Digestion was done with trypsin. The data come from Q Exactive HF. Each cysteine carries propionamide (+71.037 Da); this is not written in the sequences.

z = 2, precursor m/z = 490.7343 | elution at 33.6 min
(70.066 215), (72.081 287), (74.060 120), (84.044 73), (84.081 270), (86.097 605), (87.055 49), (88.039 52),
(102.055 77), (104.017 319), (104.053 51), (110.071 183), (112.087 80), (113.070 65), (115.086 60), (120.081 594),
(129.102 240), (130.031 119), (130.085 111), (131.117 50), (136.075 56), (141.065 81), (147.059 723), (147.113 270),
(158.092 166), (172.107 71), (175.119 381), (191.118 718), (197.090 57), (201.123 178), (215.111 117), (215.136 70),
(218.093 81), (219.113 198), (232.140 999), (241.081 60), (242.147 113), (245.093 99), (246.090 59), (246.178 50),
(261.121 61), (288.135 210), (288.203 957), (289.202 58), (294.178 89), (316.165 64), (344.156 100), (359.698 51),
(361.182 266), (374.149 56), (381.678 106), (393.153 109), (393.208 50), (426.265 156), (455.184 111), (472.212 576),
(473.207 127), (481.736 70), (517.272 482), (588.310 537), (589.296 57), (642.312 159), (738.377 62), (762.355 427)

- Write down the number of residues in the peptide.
  Peptide length = 9 residues.

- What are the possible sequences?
  AFCAGGDIR (confidence 0.99)

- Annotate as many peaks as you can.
  86.10: immonium L/I | 88.04: immonium D | 112.09: immonium R-NH3 | 120.08: immonium F | 158.09: y1-NH3 | 175.12: y1 | 191.12: a2 | 219.11: b2 | 246.09: internal-CA | 288.20: y2 | 381.68: y7^2+ | 517.27: y5 | 588.31: y6 | 762.36: y7

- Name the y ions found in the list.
  y1, y2, y5, y6 and y7.

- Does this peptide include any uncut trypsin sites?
  No, none.

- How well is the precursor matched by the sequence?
  The computed m/z is 490.7346; the error is therefore -0.5 ppm.